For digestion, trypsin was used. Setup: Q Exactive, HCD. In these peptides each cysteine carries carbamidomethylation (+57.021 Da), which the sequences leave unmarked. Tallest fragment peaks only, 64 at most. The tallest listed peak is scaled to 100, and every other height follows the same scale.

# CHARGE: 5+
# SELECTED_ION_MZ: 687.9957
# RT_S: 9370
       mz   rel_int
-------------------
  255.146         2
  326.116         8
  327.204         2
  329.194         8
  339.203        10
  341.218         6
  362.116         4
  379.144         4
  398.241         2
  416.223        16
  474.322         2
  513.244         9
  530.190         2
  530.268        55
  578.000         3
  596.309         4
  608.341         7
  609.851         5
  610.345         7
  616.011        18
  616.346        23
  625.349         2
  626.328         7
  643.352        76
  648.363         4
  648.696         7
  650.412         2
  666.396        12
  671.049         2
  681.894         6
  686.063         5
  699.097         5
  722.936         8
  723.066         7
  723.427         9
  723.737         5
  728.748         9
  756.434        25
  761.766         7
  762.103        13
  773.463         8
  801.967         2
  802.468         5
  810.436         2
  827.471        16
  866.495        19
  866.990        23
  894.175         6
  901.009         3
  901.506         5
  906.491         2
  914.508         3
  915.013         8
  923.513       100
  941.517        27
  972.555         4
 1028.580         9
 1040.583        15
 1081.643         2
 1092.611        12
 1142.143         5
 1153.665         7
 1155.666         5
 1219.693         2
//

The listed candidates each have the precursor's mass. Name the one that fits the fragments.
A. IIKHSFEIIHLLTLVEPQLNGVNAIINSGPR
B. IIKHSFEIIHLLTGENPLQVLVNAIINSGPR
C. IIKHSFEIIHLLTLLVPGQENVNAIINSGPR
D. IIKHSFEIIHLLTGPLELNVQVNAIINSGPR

Answer: B
Count the b and y ions that match: 14 for A, 27 for B, 14 for C and 15 for D.

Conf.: 99%
Ion assignments:
y2-NH3 255.15
int(LVN) 327.20
y3 329.19
int(PLQ) 339.20
int(LQV) 341.22
int(LVNA) 398.24
y4 416.22
b4-H2O 474.32
y5-NH3 513.24
y5 530.27
b15+++ 578.00
b10++ 609.85
b16+++ 616.01
b16+++ iso1 616.35
y6-H2O 625.35
y6-NH3 626.33
y6 643.35
b17+++ 648.36
b17+++ iso1 648.70
b11++ 666.40
y13-H2O++ 681.89
b18+++ 686.06
b12++ 722.94
b19+++ 728.75
y7 756.43
b20+++ 761.77
b20+++ iso1 762.10
b13++ 773.46
b14++ 801.97
y8-NH3 810.44
y8 827.47
b15++ 866.50
b15++ iso1 866.99
b24+++ 894.18
b16-H2O++ 914.51
b16-NH3++ 915.01
b16++ 923.51
y9 941.52
b18++ 1028.58
y10 1040.58
b9 1081.64
b19++ 1092.61
b20++ 1142.14
y11 1153.67